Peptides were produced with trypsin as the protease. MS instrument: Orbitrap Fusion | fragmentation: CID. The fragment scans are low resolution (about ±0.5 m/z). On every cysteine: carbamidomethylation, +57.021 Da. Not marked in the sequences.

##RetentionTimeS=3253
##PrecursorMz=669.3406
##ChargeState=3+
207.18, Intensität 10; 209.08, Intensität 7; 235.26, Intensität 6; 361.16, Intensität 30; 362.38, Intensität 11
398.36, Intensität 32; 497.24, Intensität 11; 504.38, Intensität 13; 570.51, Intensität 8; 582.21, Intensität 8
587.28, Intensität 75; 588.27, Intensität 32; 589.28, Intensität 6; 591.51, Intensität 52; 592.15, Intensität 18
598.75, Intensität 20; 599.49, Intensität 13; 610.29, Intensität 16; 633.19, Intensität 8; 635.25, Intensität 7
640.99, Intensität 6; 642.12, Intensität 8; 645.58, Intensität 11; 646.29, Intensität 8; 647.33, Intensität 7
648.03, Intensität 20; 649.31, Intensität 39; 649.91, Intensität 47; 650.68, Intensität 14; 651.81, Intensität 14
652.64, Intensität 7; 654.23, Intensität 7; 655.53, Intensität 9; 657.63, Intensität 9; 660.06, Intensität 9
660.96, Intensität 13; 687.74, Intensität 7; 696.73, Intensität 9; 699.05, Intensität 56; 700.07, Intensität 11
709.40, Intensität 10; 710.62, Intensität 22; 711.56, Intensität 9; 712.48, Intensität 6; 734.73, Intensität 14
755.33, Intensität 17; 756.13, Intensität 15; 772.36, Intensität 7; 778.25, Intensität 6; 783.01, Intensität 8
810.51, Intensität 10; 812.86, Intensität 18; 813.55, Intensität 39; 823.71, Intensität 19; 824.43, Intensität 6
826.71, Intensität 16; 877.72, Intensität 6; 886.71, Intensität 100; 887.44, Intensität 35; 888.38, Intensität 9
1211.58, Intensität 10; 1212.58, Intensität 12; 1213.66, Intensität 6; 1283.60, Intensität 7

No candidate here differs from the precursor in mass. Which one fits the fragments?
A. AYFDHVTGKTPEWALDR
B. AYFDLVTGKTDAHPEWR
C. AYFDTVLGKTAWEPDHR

Answer: B

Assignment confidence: high
Marked peaks:
- a2, 207.18
- b2, 235.26
- y2, 361.16
- y6 2+, 398.36
- b4, 497.24
- y9 2+, 570.51
- a5, 582.21
- y4, 587.28
- y4 isotope, 588.27
- y15 3+, 591.51
- b5-H2O, 592.15
- y10 2+, 598.75
- b5, 610.29
- b12 2+, 642.12
- y11 2+, 649.31
- y12 2+, 699.05
- b6, 709.40
- b13 2+, 710.62
- y13 2+, 755.33
- y6-NH3, 778.25
- b7, 810.51
- y14 2+, 812.86
- b15 2+, 823.71
- y15 2+, 886.71
- b11, 1211.58